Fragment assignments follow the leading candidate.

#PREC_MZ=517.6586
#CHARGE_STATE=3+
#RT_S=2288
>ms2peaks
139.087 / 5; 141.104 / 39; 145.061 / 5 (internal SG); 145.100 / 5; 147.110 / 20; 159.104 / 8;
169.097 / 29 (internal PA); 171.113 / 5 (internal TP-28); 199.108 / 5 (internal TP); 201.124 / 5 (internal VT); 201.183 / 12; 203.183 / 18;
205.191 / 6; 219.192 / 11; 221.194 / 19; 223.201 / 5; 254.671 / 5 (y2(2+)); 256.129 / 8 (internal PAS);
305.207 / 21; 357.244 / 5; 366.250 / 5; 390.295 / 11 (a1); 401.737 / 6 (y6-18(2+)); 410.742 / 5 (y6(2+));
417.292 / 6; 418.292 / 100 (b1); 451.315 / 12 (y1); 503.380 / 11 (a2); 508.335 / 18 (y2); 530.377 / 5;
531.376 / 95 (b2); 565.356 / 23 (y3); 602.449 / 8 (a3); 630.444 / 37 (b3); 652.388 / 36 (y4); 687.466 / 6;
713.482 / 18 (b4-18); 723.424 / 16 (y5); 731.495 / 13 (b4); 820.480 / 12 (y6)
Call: [+304.2054]-LLVTPASGGK[+304.2054], 0.99
Mods: an iTRAQ 8-plex tag on the N-terminus and an iTRAQ 8-plex tag on K10; Formula: C56[13C]14H123N17[15N]2O19; Calculated mass: 1549.9653 Da; Explained intensity: 71%; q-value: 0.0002

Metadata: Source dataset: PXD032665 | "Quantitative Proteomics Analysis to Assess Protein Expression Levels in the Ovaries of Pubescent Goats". The analysed material came from Capra hircus. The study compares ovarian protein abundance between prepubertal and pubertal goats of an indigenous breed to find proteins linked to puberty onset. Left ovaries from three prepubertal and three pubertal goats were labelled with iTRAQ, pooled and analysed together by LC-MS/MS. The sample: strain: Anhui white goat; material: ovary; itraq mix: prepubertal and pubertal ovaries. Digested with trypsin. Run on Q Exactive HF.